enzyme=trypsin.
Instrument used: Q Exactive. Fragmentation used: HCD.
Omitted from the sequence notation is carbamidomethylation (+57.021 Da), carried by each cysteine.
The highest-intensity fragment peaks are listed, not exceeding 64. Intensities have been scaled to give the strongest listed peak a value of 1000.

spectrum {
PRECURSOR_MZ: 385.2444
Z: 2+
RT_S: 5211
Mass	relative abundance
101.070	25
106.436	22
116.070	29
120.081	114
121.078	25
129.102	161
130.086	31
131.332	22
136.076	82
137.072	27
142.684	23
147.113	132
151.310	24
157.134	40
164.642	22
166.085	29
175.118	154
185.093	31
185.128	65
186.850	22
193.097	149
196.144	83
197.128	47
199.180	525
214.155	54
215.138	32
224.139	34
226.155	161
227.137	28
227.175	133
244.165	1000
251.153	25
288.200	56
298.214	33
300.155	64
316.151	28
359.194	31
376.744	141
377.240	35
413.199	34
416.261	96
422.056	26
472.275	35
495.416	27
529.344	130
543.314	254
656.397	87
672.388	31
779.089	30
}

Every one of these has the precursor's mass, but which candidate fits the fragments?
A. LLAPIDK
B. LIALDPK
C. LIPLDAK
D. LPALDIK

Answer: B
Matched b and y ions: 6 for A, 8 for B, 4 for C and 2 for D.

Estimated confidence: confident
Fragment matches:
129.102 y1-H2O
130.086 y1-NH3
147.113 y1
157.134 int. IA-CO
185.128 int. IA
199.180 a2
226.155 y2-H2O
227.137 y2-NH3
227.175 b2
244.165 y2
298.214 b3
300.155 int. ALD
359.194 y3
472.275 y4
543.314 y5
656.397 y6